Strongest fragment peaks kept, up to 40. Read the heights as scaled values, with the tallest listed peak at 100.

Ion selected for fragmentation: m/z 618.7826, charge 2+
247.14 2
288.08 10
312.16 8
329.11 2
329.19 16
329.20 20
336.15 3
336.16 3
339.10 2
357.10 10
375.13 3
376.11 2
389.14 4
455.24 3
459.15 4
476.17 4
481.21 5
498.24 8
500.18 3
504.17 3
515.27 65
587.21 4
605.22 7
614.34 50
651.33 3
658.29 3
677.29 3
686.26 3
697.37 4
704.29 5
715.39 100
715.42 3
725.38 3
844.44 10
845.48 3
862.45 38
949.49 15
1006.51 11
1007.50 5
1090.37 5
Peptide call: DDGSFTVWPGR (99%)
Error: -5.2 ppm
Bond coverage: 7 of 10
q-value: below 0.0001
Labelled peaks:
247.14 2 ?
288.08 10 b3
312.16 8 y3-NH3
329.11 2 ?
329.19 16 y3
329.20 20 ?
336.15 3 internal SFT
336.16 3 ?
339.10 2 ?
357.10 10 b4-H2O
375.13 3 ?
376.11 2 ?
389.14 4 ?
455.24 3 ?
459.15 4 ?
476.17 4 ?
481.21 5 ?
498.24 8 y4-NH3
500.18 3 ?
504.17 3 b5-H2O
515.27 65 y4
587.21 4 ?
605.22 7 b6-H2O
614.34 50 y5
651.33 3 ?
658.29 3 ?
677.29 3 ?
686.26 3 ?
697.37 4 y6-H2O
704.29 5 b7-H2O
715.39 100 y6
715.42 3 ?
725.38 3 ?
844.44 10 y7-H2O
845.48 3 ?
862.45 38 y7
949.49 15 y8
1006.51 11 y9
1007.50 5 ?
1090.37 5 ?

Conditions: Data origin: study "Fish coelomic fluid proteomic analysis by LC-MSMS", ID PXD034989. Proteins were digested with trypsin. The data come from timsTOF Pro.